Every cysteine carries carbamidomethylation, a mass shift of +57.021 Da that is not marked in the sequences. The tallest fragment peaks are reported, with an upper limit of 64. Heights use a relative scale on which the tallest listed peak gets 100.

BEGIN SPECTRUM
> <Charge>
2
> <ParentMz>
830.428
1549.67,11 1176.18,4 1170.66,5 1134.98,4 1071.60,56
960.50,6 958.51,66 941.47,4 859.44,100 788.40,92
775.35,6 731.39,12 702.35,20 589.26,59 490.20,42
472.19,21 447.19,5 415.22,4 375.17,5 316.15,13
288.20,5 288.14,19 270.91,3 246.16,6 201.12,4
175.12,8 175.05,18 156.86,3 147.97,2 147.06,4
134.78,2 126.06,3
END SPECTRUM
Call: (+43.01)-MLSDVLVAGGNSQVAR (fairly confident, 90%)
Mods: carbamylation on the N-terminus; Calculated mass: 1658.8410 Da; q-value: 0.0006; Observed mass: 1658.841 Da
Fragment assignments: a(1) 147.06; b(1) 175.05; y(1) 175.12; internal LS 201.12; y(2) 246.16; b(2) 288.14; internal LSD 316.15; b(3) 375.17; internal LSDV 415.22; b(4)-18 472.19; b(4) 490.20; b(5) 589.26; b(6) 702.35; y(7) 731.39; y(8) 788.40; y(9) 859.44; y(10) 958.51; y(11) 1071.60; y(12) 1170.66

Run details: Species in the dataset: Spodoptera frugiperda and Trichoplusia ni. Protease: trypsin. Where isotope peaks gave a fragment's charge, it was converted to its singly charged m/z.